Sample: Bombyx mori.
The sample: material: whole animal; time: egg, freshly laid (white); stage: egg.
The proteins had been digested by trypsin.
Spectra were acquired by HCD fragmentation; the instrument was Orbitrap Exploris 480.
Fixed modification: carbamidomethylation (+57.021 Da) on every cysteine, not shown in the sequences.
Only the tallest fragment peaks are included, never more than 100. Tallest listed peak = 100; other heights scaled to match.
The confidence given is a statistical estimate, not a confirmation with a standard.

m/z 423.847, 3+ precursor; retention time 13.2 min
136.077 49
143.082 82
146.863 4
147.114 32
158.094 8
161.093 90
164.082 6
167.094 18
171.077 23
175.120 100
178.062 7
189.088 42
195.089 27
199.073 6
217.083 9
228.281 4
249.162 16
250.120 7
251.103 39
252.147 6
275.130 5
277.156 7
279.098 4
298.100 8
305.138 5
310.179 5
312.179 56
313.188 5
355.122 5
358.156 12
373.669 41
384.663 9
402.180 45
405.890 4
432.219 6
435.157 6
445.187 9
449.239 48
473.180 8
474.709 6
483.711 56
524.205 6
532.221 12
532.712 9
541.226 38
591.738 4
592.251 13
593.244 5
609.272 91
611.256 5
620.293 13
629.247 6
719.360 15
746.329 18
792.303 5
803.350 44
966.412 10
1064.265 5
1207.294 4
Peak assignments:
ion	m/z
y(1)	175.12
y(2)	312.18
y(3)	449.24
y(4)	609.27
y(4)²⁺	305.14
y(5)	746.33
y(5)²⁺	373.67
y(6)	803.35
y(6)²⁺	402.18
y(7)	966.41
y(7)²⁺	483.71
y(8)²⁺	541.23
b(2)	189.09
b(5)	524.21
y(1)-NH3	158.09
y(8)-NH3²⁺	532.71
b(2)-H2O	171.08
a(2)	161.09
internal GH-CO	167.09
internal GH	195.09
internal TN(+0.98)-H2O	199.07
internal TN(+0.98)	217.08
internal N(+0.98)Y-CO	251.10
internal N(+0.98)Y	279.10
internal HC	298.10
internal GHC	355.12
internal YGH	358.16
internal HCH	435.16
internal N(+0.98)YGH	473.18
imm(Y)	136.08
Call: STN(+0.98)YGHCHHR, secure, 99%
PTMs: deamidation on N3
Monoisotopic mass: 1268.5105 Da
Bond coverage: 8 of 9
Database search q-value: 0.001
Measured neutral mass: 1268.519 Da